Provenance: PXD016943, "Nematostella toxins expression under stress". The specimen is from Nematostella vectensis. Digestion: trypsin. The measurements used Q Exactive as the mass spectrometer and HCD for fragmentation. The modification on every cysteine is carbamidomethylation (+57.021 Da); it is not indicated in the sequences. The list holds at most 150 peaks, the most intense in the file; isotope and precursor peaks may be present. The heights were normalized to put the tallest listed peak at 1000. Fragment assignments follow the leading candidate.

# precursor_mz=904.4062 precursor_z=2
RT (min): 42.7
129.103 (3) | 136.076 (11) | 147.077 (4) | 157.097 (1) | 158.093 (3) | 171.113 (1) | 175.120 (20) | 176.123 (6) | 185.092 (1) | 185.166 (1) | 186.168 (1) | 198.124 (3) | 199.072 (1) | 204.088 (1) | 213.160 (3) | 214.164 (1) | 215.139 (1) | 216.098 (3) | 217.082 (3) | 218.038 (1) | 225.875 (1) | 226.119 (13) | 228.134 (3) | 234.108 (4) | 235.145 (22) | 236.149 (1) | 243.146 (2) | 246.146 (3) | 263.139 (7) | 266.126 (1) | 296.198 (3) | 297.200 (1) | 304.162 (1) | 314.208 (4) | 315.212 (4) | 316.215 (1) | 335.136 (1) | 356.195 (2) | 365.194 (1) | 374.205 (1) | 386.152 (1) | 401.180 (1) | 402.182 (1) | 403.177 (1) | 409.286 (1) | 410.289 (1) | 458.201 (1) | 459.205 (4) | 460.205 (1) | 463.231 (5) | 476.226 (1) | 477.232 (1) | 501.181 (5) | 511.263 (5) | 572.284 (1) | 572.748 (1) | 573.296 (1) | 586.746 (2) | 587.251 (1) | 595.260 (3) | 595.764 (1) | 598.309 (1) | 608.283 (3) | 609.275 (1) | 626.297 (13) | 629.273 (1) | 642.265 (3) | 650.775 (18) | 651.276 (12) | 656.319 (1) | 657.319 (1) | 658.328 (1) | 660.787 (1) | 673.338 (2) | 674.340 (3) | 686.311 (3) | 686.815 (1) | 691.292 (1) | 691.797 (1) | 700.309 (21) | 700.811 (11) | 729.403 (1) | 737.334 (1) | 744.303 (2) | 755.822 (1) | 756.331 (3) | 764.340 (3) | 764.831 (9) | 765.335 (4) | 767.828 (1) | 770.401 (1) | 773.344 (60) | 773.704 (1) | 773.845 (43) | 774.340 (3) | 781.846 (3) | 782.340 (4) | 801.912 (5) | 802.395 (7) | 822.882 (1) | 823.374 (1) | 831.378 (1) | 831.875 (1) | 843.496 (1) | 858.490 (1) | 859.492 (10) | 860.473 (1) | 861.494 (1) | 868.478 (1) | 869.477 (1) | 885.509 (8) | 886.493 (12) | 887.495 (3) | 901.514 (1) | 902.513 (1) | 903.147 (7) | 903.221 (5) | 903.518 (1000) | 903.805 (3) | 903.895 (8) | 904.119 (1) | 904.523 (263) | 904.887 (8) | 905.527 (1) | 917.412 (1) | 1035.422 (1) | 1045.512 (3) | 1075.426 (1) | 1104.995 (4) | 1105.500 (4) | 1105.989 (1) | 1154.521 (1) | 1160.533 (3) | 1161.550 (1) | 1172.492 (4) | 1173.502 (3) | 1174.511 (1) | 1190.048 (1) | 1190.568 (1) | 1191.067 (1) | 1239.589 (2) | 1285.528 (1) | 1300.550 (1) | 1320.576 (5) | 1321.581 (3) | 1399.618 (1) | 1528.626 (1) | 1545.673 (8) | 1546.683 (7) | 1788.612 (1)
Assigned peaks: 147.077 y1 +Q, 246.146 y2 +V, 374.205 y3 +Q, 511.263 y4 +H, 802.395 y7 +GSF, 917.412 y8 +D, 459.205 y8²⁺, 1045.512 y9 +K, 1160.533 y10 +D, 1320.576 y11 +C, 660.787 y11²⁺, 1545.673 y13 +PQ, 773.344 y13²⁺, 822.882 y14²⁺ +V, 263.139 b2 +YV, 781.846 b13²⁺, 831.378 b14²⁺ +V, 228.134 y2-H2O, 356.195 y3-H2O, 764.340 y13-H2O²⁺, 764.831 y13-NH3²⁺, 235.145 a2, 365.194 int HQV, 386.152 int PQC, 501.181 int PQCD, 629.273 int PQCDK, 744.303 int PQCDKD, 136.076 imm Y, 236.149 a2 M+1, 765.335 y13-NH3²⁺ M+1, 773.845 y13²⁺ M+1, 774.340 y13²⁺ M+2, 782.340 b13²⁺ M+1, 831.875 b14²⁺ M+1, 1321.581 y11 M+1, 1546.683 y13 M+1
Leading candidate: YVPQCDKDGSFHQVQ, 0.90
Mods: only the fixed ones
Molecular formula: C78H114N22O26S
Theoretical neutral mass: 1806.7995 Da
Explained intensity: 13%
Bond coverage: 11 of 14
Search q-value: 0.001
Protein match: Thyroglobulin type-1 domain-containing protein (NEMVEDRAFT_v1g6927, A7TCB6)
Protein positions: 154-168
Taxon: Nematostella vectensis
Neutral mass: 1806.798 Da
Specificity: one end was not made by the enzyme
Residues the ladder does not order: P3-Q4, G9-F11